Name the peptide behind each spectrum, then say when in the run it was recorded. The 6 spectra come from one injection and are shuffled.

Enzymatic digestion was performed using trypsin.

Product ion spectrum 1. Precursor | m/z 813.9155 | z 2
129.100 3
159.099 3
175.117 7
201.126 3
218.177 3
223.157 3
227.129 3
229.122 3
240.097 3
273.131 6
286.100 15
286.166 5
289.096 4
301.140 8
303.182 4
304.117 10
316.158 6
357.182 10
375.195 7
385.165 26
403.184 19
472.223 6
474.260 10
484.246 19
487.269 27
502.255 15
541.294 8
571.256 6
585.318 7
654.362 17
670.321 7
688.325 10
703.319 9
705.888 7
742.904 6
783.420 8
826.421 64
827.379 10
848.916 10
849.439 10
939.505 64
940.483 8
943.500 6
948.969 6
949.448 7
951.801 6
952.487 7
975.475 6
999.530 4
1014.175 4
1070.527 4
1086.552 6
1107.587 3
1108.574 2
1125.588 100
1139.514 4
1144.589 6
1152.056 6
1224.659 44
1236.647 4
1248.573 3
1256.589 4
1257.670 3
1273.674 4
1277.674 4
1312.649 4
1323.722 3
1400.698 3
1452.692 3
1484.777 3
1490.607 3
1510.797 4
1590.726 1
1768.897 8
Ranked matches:
#1 TDSVVWLGDLQTHR (confident, 99%)
Ions assigned: 175.117 (y1) | 541.294 (y4) | 654.362 (y5) | 826.421 (y7) | 939.505 (y8) | 1125.588 (y9) | 1224.659 (y10) | 1323.722 (y11) | 705.888 (y12 2+) | 304.117 (b3) | 403.184 (b4) | 502.255 (b5) | 688.325 (b6) | 1086.552 (b10) | 1452.692 (b13) | 1107.587 (y9-H2O) | 1108.574 (y9-NH3) | 286.100 (b3-H2O) | 385.165 (b4-H2O) | 484.246 (b5-H2O) | 670.321 (b6-H2O) | 474.260 (a5) | 472.223 (WLGD internal)
Recorded at 46.3 min

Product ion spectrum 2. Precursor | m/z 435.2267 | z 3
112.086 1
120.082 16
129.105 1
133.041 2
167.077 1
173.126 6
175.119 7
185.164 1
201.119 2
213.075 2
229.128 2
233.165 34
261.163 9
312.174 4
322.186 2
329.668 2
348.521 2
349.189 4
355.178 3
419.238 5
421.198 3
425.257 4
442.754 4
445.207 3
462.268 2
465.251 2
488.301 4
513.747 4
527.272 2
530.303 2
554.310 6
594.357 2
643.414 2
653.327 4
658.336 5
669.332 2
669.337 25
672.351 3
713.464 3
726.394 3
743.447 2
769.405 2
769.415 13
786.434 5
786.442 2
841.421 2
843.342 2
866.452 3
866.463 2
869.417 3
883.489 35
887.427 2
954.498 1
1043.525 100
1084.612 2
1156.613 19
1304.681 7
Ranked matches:
#1 FIC(+57.02)PPNRPFR (confident, 99%)
Ions assigned: 175.119 (y1) | 322.186 (y2) | 419.238 (y3) | 786.434 (y6) | 883.489 (y7) | 1043.525 (y8) | 1156.613 (y9) | 261.163 (b2) | 421.198 (b3) | 672.351 (y5-NH3) | 769.415 (y6-NH3) | 866.463 (y7-NH3) | 513.747 (y8-NH3 2+) | 233.165 (a2) | 112.086 (R-NH3 immonium) | 120.082 (F immonium)
Recorded at 30.6 min

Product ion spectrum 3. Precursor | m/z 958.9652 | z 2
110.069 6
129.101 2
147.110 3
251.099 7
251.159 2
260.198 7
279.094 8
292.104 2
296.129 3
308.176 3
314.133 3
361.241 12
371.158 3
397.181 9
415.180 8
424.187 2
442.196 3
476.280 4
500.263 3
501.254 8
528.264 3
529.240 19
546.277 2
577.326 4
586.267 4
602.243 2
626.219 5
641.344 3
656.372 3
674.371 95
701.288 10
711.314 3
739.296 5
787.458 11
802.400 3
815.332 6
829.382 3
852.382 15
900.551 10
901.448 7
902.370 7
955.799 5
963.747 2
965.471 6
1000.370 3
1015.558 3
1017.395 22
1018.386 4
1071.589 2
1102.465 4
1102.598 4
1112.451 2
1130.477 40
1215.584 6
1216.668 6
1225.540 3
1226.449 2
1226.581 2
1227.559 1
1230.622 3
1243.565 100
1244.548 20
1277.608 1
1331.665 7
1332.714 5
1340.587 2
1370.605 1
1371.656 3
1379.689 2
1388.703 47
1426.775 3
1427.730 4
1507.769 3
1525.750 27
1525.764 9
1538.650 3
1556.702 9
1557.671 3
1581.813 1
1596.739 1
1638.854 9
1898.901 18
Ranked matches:
#1 DYLHGDNSDIIPTDTIK (confident, 99%)
Ions assigned: 260.198 (y2) | 361.241 (y3) | 476.280 (y4) | 577.326 (y5) | 674.371 (y6) | 787.458 (y7) | 900.551 (y8) | 1015.558 (y9) | 1102.598 (y10) | 1331.665 (y12) | 1388.703 (y13) | 1525.750 (y14) | 1638.854 (y15) | 901.448 (y16 2+) | 279.094 (b2) | 529.240 (b4) | 586.267 (b5) | 701.288 (b6) | 815.332 (b7) | 902.370 (b8) | 1017.395 (b9) | 1130.477 (b10) | 1243.565 (b11) | 1340.587 (b12) | 1556.702 (b14) | 829.382 (b15 2+) | 129.101 (y1-H2O) | 656.372 (y6-H2O) | 1371.656 (y13-NH3) | 1000.370 (b9-NH3) | 1112.451 (b10-H2O) | 1225.540 (b11-H2O) | 1538.650 (b14-H2O) | 251.099 (a2) | 314.133 (PTD internal) | 415.180 (PTDT internal) | 528.264 (PTDTI internal) | 110.069 (H immonium)
Recorded at 45.4 min

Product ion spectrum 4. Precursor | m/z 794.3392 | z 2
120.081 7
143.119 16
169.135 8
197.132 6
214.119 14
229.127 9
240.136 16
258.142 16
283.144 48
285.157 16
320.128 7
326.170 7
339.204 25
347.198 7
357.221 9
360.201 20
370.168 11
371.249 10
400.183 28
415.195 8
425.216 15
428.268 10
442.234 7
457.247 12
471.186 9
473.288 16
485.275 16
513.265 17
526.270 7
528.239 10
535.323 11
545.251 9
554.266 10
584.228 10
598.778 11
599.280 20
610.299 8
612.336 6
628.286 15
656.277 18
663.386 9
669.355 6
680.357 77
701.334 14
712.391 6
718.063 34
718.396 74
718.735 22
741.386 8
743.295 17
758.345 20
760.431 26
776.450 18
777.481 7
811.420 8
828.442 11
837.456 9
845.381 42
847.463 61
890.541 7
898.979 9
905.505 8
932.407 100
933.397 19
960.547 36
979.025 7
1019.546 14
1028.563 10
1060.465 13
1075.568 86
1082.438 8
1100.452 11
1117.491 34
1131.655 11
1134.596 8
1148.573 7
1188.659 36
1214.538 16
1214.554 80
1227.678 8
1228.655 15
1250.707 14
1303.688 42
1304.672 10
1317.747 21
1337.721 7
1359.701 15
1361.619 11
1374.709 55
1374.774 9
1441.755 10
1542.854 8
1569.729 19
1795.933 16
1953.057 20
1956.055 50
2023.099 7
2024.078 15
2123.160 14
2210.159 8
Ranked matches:
#1 (-17.03)-QDFPGQSSGFEYSR (confident, 99%)
Ions assigned: 425.216 (y3) | 554.266 (y4) | 701.334 (y5) | 758.345 (y6) | 845.381 (y7) | 932.407 (y8) | 1060.465 (y9) | 1117.491 (y10) | 1214.538 (y11) | 1361.619 (y12) | 471.186 (b4) | 656.277 (b6) | 743.295 (b7) | 1100.452 (y10-NH3) | 598.778 (y11-H2O 2+) | 120.081 (F immonium)
Recorded at 50.8 min

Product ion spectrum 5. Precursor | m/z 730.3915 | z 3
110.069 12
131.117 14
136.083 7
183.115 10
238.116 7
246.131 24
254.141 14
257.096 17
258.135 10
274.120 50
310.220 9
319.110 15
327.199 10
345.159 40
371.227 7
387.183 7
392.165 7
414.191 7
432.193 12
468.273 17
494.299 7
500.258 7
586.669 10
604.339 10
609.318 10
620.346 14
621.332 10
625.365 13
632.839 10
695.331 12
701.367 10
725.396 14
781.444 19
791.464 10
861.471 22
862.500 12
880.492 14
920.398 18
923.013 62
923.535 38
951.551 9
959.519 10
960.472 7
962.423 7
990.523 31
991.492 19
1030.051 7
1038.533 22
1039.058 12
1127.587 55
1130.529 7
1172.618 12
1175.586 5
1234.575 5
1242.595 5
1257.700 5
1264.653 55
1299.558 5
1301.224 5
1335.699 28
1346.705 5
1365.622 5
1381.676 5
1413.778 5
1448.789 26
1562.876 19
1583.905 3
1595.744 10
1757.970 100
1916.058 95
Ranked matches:
#1 LC(+57.02)ASPVLLAHHEQLFQVAR (confident, 99%)
Ions assigned: 620.346 (y5) | 990.523 (y8) | 1127.587 (y9) | 1264.653 (y10) | 632.839 (y10 2+) | 1335.699 (y11) | 1448.789 (y12) | 781.444 (y13 2+) | 1757.970 (y15) | 923.013 (y16 2+) | 1916.058 (y17) | 1038.533 (y18 2+) | 274.120 (b2) | 345.159 (b3) | 432.193 (b4) | 1030.051 (y18-NH3 2+) | 246.131 (a2) | 319.110 (C(+57.02)AS internal) | 110.069 (H immonium)
Recorded at 44.7 min

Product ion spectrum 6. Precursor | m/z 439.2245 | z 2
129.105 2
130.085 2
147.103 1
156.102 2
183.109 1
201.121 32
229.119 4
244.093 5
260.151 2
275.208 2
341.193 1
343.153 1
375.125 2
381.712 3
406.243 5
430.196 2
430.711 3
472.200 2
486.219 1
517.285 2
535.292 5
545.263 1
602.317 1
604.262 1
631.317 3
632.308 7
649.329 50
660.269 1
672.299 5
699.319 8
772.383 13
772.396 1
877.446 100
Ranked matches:
#1 DINEMKK (confident, 99%)
Ions assigned: 275.208 (y2) | 406.243 (y3) | 535.292 (y4) | 649.329 (y5) | 381.712 (y6 2+) | 229.119 (b2) | 472.200 (b4) | 130.085 (y1-NH3) | 517.285 (y4-H2O) | 631.317 (y5-H2O) | 632.308 (y5-NH3) | 201.121 (a2) | 430.711 (precursor-NH3 2+) | 877.446 (precursor) | 244.093 (NE internal)
Recorded at 11.8 min